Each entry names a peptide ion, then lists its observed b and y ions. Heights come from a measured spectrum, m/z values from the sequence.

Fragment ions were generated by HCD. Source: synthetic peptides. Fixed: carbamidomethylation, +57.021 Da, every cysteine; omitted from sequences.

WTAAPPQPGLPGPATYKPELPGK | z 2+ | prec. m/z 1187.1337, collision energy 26
301.187 6 y3
359.171 3 b3
414.271 3 y4
430.208 3 b4
527.261 2 b5
640.366 9 y6
752.373 11 b7
768.461 1 y7
811.451 1 y16^2+
924.007 1 y18^2+
972.533 100 y19^2+
1008.052 9 y20^2+
1019.531 11 b10
1037.044 3 b20^2+
1043.570 4 y21^2+
1354.737 17 y13
1467.821 2 y14
1621.895 13 y16
1733.901 2 b17
1847.006 2 y18
1944.059 3 y19

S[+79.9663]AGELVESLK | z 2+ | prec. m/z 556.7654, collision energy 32
147.113 36 y1
239.043 11 b2
260.197 14 y2
296.064 5 b3
347.229 26 y3
476.271 31 y4
575.340 45 y5
688.424 59 y6
817.467 100 y7
874.488 62 y8
945.525 15 y9

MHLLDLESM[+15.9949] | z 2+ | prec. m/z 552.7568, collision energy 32
166.053 97 y1
253.085 100 y2
269.107 60 b2
382.191 54 b3
495.275 10 b4
610.302 49 b5
723.386 28 b6
852.428 20 b7
939.460 6 b8

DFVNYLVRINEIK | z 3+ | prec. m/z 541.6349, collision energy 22
260.197 2 y2
263.103 22 b2
362.171 4 b3
386.737 1 y6^2+
436.272 2 y7^2+
492.814 3 y8^2+
503.282 3 y4
574.345 7 y9^2+
631.367 48 y10^2+
680.901 100 y11^2+

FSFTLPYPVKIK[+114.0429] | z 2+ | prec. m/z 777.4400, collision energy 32
235.108 13 b2
261.156 14 y1
374.240 10 y2
382.176 3 b3
479.790 2 y7^2+
483.224 10 b4
502.335 26 y3
536.332 2 y8^2+
596.308 4 b5
698.456 68 y5
861.519 7 y6
958.572 100 y7
1071.656 12 y8
1172.704 6 y9
1319.772 2 y10

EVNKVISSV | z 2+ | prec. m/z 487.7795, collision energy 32
118.086 73 y1
205.118 100 y2
229.118 15 b2
292.150 22 y3
342.208 28 b6^2+
343.161 6 b3
405.234 3 y4
429.240 5 b8^2+
471.256 12 b4
570.325 27 b5
632.398 8 y6
683.409 13 b6
746.441 26 y7
770.441 5 b7
857.473 3 b8

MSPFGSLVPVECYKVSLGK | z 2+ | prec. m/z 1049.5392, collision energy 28
204.134 3 y2
317.218 2 y3
404.250 7 y4
463.201 2 b4
503.319 3 y5
520.222 3 b5
607.254 4 b6
631.414 2 y6
640.339 3 y11^2+
689.874 1 y12^2+
720.339 13 b7
789.932 2 y14^2+
818.442 2 y15^2+
819.407 28 b8
940.503 38 y17^2+
954.508 4 y8
984.019 4 y18^2+
1083.550 4 y9
1182.619 1 y10
1279.672 100 y11
1378.740 13 y12
1491.824 3 y13
1578.856 2 y14
1635.877 2 y15

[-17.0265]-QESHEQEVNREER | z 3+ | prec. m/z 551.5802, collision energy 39
175.119 45 y1
241.082 12 b2
295.156 2 y4^2+
304.162 29 y2
352.178 5 y5^2+
401.712 28 y6^2+
433.204 10 y3
465.173 23 b4
466.233 15 y7^2+
530.263 49 y8^2+
594.215 13 b5
594.784 100 y9^2+
610.768 2 b10^2+
663.313 18 y10^2+
675.289 3 b11^2+
703.348 2 y5
706.829 12 y11^2+
722.274 12 b6
739.811 3 b12^2+
851.317 10 b7

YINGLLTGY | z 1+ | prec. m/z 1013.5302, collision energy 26
277.155 12 b2
340.150 13 y3
391.198 12 b3
448.219 94 b4
453.234 32 y4
561.303 100 b5
674.387 48 b6
737.383 18 y7
775.435 50 b7

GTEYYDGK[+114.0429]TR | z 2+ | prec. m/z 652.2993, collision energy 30
159.076 13 b2
175.119 6 y1
276.167 10 y2
288.119 22 b3
427.212 7 y6^2+
451.182 8 b4
508.743 12 y7^2+
518.305 5 y3
573.265 4 y8^2+
575.326 46 y4
614.246 2 b5
690.353 77 y5
853.416 100 y6
1016.480 60 y7
1145.522 15 y8

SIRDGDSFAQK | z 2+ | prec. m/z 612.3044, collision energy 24
147.113 56 y1
275.171 28 y2
346.208 23 y3
357.224 11 b3
439.704 13 b8^2+
472.251 32 b4
475.222 17 b9^2+
539.252 11 b10^2+
580.309 100 y5
644.300 74 b6
731.332 17 b7
752.357 27 y7
867.384 16 y8
878.400 40 b8
949.437 87 b9
1077.496 86 b10

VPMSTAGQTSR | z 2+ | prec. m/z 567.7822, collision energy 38
175.119 9 y1
197.128 16 b2
262.151 3 y2
310.162 3 y6^2+
328.169 2 b3
363.199 4 y3
415.201 2 b4
491.257 2 y4
518.248 12 y10^2+
548.279 23 y5
619.316 24 y6
720.363 24 y7
772.366 2 b8
807.396 100 y8
938.436 69 y9
1035.489 14 y10

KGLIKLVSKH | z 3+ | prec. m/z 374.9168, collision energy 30
156.077 100 y1
186.124 1 b2
235.640 4 y4^2+
284.172 6 y2
292.182 6 y5^2+
299.208 9 b3
327.239 2 b6^2+
356.229 4 y6^2+
371.204 27 y3
412.292 20 b4
412.771 4 y7^2+
469.313 2 y8^2+
470.272 33 y4
484.337 2 b9^2+
497.824 20 y9^2+
540.387 12 b5
583.356 18 y5
653.471 1 b6
711.451 7 y6
824.535 2 y7
839.571 4 b8

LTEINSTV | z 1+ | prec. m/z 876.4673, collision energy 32
215.139 38 b2
219.134 16 y2
306.166 5 y3
344.182 100 b3
420.209 5 y4
457.266 19 b4
533.293 4 y5
571.309 11 b5
658.341 5 b6